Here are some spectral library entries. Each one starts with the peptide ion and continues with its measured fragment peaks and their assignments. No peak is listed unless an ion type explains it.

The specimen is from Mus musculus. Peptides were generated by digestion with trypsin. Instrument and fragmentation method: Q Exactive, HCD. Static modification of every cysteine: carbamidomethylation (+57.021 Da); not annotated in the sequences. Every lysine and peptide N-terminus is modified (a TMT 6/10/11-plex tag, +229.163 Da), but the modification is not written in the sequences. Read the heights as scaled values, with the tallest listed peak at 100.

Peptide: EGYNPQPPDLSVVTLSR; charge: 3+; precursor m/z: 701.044
136.076: 17 imm. Y
175.119: 17 y1
185.092: 7 int PD-CO
213.087: 25 int PD
226.119: 54 int PQ
229.120: 6 int DL
230.171: 23 cleaved tag
310.140: 12 int PPD
326.171: 6 int PDL
359.213: 14 b1
416.235: 22 b2
476.283: 7 y4
551.304: 16 a3
575.353: 14 y5
579.299: 38 b3
592.339: 18 y11++
592.840: 21 y11++ 13C
665.346: 17 a4
674.420: 8 y6
693.341: 100 b4
761.453: 16 y7
874.538: 16 y8
918.454: 8 b6
989.564: 12 y9
1086.618: 12 y10
1183.669: 8 y11
1184.671: 8 y11 13C
How sure: 0.99

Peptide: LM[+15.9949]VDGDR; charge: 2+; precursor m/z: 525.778
112.088: 9 imm. R-NH3
158.093: 23 y1-NH3
175.119: 100 y1
230.171: 55 cleaved tag
273.120: 5 y2-NH3
315.260: 25 a1
330.142: 6 y3-NH3
343.255: 28 b1
347.168: 84 y3
426.292: 20 b2-CH4SO
445.168: 4 y4-NH3
490.290: 4 b2
493.778: 69 p-CH4SO++
561.263: 4 y5
640.388: 47 b4-CH4SO
644.301: 11 y6-CH4SO
697.407: 5 b5-CH4SO
812.440: 12 b6-CH4SO
How sure: 0.98